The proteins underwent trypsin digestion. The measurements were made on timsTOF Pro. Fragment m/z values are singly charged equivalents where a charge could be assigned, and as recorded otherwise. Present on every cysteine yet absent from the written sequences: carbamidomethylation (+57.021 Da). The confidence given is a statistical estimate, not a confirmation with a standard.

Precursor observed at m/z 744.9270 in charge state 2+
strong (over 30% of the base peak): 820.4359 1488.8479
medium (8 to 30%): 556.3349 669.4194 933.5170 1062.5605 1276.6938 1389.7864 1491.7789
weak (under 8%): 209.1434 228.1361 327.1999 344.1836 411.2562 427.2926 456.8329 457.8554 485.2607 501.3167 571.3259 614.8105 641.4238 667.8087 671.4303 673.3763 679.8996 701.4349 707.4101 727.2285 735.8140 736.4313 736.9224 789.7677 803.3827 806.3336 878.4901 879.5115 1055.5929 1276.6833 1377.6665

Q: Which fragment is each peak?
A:
501.3167 y4
820.4359 y7 +DGF
933.5170 y8 +I
1062.5605 y9 +E
1276.6938 y10 +K[+86.0368]
1389.7864 y11 +L
427.2926 b3 +VLK[+86.0368]
556.3349 b4 +E
669.4194 b5 +I
641.4238 a5
1488.8479 p
228.1361 internal LN
344.1836 internal K[+86.0368]E

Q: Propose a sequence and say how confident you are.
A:
* VLK[+86.0368]EIDGFVLNR 90%

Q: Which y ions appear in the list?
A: y4, y7, y8, y9, y10 and y11.

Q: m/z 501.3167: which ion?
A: What appears at m/z 501.3167 is y4, namely the last 4 residues (VLNR), charge 1+.

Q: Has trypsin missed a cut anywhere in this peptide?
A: There are none.